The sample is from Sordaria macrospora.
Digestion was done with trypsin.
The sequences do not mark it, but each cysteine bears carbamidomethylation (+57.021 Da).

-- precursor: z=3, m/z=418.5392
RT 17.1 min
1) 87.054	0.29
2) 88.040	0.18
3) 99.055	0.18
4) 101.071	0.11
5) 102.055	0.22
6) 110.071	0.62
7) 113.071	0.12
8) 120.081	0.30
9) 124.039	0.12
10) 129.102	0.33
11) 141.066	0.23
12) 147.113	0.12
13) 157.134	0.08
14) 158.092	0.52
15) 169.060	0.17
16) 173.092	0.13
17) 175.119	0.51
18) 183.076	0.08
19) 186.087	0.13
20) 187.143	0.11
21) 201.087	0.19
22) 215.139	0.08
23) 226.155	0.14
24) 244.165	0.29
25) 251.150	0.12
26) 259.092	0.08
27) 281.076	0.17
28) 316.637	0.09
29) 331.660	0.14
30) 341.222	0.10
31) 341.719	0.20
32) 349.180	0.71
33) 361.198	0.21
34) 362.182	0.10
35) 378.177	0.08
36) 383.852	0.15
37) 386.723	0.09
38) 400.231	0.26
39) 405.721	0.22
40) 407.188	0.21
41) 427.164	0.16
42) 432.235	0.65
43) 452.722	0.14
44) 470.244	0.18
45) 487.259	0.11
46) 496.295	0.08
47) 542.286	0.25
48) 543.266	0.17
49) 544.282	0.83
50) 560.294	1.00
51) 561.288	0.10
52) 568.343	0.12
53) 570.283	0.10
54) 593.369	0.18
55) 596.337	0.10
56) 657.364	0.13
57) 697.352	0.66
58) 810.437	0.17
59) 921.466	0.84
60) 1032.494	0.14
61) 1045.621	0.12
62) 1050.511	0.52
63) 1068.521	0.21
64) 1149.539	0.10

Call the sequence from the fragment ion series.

Charge 3+ and m/z 418.5392 put the neutral mass of the precursor at 1252.596 Da.

y ions: C-terminus first, starting mass water plus a proton (19.018):
y1 175.119: +156.101 = R
y2 361.198: +186.079 = W
y3 432.235: +71.037 = A
y4 560.294: +128.059 = Q
y5 697.352: +137.058 = H
y6 810.437: +113.085 = L/I
y8 1068.521: +258.084 = tentatively E + E
Whole peptide (MH+) minus the last y ion: 185.08 = a gap that fits A + N, or G + Q (order open)

So far the sequence reads [185.08 Da][258.084 Da]LHQAWR, with masses in place of the unread parts. Read L as L or I.

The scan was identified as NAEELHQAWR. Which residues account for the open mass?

- NA: calculated 185.080, observed 185.08
- EE: calculated 258.085, observed 258.084
Its calculated mass is 1252.595 Da, and the precursor gives 1252.596.

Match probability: 99%
Fragment assignments:
87.054 → a1
101.071 → imm(Q)
102.055 → imm(E)
110.071 → imm(H)
158.092 → a2
169.060 → b2-NH3
173.092 → int AE-CO
175.119 → y1
183.076 → int AE-H2O
186.087 → b2
201.087 → int AE
251.150 → int LH
259.092 → int EE
349.180 → y5^2
361.198 → y2
405.721 → y6^2
432.235 → y3
470.244 → y7^2
542.286 → y4-H2O
543.266 → y4-NH3
560.294 → y4
570.283 → y9^2
697.352 → y5
810.437 → y6
921.466 → y7-H2O
1050.511 → y8-H2O
1068.521 → y8